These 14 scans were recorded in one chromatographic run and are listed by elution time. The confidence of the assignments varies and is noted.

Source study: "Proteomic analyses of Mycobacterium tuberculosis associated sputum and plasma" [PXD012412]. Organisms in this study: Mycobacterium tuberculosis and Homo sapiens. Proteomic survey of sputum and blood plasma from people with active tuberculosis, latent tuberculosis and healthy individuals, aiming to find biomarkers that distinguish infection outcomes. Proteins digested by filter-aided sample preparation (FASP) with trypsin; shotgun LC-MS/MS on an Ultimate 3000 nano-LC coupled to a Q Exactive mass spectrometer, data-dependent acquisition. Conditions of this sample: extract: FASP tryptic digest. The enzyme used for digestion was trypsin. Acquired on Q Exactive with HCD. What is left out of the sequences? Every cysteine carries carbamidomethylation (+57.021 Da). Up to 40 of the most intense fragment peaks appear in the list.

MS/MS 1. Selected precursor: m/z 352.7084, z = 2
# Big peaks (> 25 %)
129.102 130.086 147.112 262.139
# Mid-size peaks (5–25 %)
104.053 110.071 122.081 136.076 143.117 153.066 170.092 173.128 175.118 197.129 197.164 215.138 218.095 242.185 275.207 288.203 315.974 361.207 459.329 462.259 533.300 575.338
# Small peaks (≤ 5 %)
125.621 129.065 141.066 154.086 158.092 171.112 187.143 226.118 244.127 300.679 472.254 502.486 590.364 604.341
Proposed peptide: VASASIR as its M+1 isotope - 30%; alternatively VAAVTSR as its M+1 isotope - 20%; alternatively VAAISSR as its M+1 isotope - 20%; alternatively anything else - 30%
The evidence is split between these peptides.
Fragment assignments for the leading candidate:
ion	m/z
y1	175.118
y2	288.203
y5	533.300
y6	604.341
b2	171.112
y1-NH3	158.092
a2	143.117

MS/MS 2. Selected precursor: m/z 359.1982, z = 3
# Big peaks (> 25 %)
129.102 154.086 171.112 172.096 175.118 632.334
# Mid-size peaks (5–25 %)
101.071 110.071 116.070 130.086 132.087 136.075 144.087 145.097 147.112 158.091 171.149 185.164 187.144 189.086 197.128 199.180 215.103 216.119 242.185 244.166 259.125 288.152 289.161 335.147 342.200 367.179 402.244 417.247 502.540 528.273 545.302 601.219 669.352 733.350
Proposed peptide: TLKPGTM(+15.99)SPK - 50%; alternatively MRRTLENR - 20%; alternatively TLKP(+15.99)GTMSPK - 5%; alternatively anything else - 25%
Fragment assignments for the leading candidate:
ion	m/z
y1	147.112
y2	244.166
y7	733.350
y7++	367.179
y1-H2O	129.102
y1-NH3	130.086
y7-CH4SO	669.352
b2-H2O	197.128
a2	187.144

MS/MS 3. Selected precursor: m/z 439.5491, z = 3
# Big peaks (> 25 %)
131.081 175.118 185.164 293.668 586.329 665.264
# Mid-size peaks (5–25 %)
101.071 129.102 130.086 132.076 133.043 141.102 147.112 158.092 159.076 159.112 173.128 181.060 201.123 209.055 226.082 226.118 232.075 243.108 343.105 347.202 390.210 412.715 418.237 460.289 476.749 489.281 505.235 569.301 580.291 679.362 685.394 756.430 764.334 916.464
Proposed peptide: SANQCAVPAKDR - 99%
Fragment assignments:
ion	m/z
y1	175.118
y3	418.237
y4	489.281
y5	586.329
y5++	293.668
y6	685.394
y7	756.430
y8	916.464
b2	159.076
y1-NH3	158.092
y5-NH3	569.301
a2	131.081
internal CA	232.075
internal NQ	243.108
imm. Q	101.071
imm. C(cam)	133.043

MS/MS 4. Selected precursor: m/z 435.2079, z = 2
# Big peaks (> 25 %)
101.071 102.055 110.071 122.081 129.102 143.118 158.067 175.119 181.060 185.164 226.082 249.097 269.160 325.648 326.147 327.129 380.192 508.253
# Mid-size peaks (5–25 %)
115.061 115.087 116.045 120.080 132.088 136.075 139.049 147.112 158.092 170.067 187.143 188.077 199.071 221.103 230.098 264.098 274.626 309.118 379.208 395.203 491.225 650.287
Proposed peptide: ENTQQHI - 35%; alternatively anything else - 65%
Fragment assignments:
ion	m/z
y2	269.160
y3-H2O	379.208
y3-NH3	380.192
y4-NH3	508.253
b2-H2O	226.082
b3-H2O	327.129
a1	102.055
imm. Q	101.071
imm. H	110.071

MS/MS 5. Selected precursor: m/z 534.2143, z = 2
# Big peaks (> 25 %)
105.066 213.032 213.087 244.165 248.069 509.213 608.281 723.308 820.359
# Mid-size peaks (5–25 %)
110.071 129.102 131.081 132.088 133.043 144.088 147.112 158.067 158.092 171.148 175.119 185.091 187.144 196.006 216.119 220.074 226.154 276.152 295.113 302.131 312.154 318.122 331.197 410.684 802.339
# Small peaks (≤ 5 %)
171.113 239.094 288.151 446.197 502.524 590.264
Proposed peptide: none found

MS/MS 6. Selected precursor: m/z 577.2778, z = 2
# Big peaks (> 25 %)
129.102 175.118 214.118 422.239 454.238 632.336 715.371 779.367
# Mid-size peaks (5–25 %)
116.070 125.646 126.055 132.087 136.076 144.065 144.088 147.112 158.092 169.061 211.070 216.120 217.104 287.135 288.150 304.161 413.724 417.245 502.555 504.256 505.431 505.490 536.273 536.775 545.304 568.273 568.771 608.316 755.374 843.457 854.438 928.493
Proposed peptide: TCKMSQLER as its M+1 isotope - 99%
Fragment assignments:
ion	m/z
y1	175.118
y2	304.161
y3	417.245
y4	545.304
y5	632.336
y1-NH3	158.092
y2-NH3	287.135

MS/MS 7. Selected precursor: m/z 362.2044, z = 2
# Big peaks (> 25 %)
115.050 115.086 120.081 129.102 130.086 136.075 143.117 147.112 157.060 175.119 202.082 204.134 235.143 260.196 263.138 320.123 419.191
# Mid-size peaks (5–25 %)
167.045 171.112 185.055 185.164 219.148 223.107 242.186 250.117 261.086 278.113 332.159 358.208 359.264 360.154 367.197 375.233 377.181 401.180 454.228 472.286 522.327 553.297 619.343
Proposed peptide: GIVSYGK - 99%
Fragment assignments:
ion	m/z
y1	147.112
y2	204.134
y3	367.197
y4	454.228
y5	553.297
b2	171.112
y1-H2O	129.102
y1-NH3	130.086
a2	143.117
a3	242.186
imm. Y	136.075

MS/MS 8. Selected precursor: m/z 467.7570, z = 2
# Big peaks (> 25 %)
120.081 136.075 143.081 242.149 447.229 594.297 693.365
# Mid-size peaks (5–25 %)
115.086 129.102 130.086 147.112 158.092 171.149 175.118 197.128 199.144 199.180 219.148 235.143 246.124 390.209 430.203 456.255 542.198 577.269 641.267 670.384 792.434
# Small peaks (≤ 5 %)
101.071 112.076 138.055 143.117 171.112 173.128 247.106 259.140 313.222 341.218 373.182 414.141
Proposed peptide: not identified

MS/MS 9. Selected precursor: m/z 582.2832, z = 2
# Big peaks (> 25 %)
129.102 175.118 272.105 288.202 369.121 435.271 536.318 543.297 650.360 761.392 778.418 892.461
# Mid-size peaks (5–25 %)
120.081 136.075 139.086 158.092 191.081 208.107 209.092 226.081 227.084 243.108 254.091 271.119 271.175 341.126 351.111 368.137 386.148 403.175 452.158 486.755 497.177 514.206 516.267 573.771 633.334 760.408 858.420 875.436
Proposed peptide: not identified

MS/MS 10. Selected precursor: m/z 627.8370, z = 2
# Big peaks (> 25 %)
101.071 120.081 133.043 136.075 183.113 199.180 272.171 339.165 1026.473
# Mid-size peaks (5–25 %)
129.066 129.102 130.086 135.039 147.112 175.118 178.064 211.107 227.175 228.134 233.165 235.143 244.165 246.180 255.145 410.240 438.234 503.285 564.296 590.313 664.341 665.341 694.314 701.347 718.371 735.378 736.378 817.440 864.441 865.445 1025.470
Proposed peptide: QVQ(-17.03)VEGLSGNIK - 35%; alternatively anything else - 65%
Fragment assignments:
ion	m/z
y1	147.112
y8	817.440
b2	228.134
b3	339.165
b4	438.234
y1-H2O	129.102
y1-NH3	130.086
b2-NH3	211.107
a1	101.071
a4	410.240

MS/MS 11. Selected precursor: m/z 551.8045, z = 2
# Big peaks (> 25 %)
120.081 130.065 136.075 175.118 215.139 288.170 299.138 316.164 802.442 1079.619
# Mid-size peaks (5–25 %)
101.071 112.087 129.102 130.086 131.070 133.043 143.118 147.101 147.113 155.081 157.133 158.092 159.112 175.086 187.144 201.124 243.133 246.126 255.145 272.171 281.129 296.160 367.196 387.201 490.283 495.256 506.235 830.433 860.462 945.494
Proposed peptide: ITMTIRDRP - 65%; alternatively IEEQLTLEK - 10%; alternatively anything else - 25%
The evidence is split between these peptides.
Fragment assignments for the leading candidate:
ion	m/z
y2	272.171
y3	387.201
y8++	495.256
b2	215.139
y2-NH3	255.145
a2	187.144
imm. R-NH3	112.087

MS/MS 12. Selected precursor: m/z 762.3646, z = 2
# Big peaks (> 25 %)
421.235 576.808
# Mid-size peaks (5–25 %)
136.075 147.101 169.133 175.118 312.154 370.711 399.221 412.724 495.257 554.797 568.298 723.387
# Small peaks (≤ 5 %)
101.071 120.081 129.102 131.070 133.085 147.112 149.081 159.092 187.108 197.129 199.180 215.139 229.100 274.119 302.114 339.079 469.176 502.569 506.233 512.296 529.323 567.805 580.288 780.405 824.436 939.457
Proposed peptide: no reliable match

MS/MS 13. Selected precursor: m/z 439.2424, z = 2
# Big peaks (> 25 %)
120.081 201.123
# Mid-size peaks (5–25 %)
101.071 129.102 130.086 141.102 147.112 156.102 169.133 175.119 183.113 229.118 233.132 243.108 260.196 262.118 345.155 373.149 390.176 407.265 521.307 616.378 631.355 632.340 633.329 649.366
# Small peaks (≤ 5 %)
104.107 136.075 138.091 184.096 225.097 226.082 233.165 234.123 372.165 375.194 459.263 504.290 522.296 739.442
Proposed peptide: DLQNFLK - 90%
Fragment assignments:
ion	m/z
y1	147.112
y2	260.196
y3	407.265
y4	521.307
y5	649.366
b2	229.118
y1-H2O	129.102
y1-NH3	130.086
y5-NH3	632.340
a2	201.123
internal NF-CO	234.123
internal QN	243.108
internal NF	262.118
internal QNF	390.176
imm. Q	101.071
imm. F	120.081

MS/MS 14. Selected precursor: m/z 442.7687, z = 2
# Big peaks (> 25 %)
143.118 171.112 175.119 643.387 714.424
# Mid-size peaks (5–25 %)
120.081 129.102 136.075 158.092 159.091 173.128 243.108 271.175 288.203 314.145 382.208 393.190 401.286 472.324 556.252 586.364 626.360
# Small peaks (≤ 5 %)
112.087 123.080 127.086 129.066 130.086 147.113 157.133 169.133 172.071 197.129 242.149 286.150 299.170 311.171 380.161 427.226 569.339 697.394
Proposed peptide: GLAGNAILR - 99%
Fragment assignments:
ion	m/z
y1	175.119
y2	288.203
y3	401.286
y4	472.324
y5	586.364
y6	643.387
y7	714.424
b2	171.112
b3	242.149
b4	299.170
y1-NH3	158.092
y2-NH3	271.175
y5-NH3	569.339
y6-NH3	626.360
y7-NH3	697.394
a2	143.118
internal AG	129.066
internal GN	172.071
internal AGN	243.108
internal AGNA	314.145
imm. R-NH3	112.087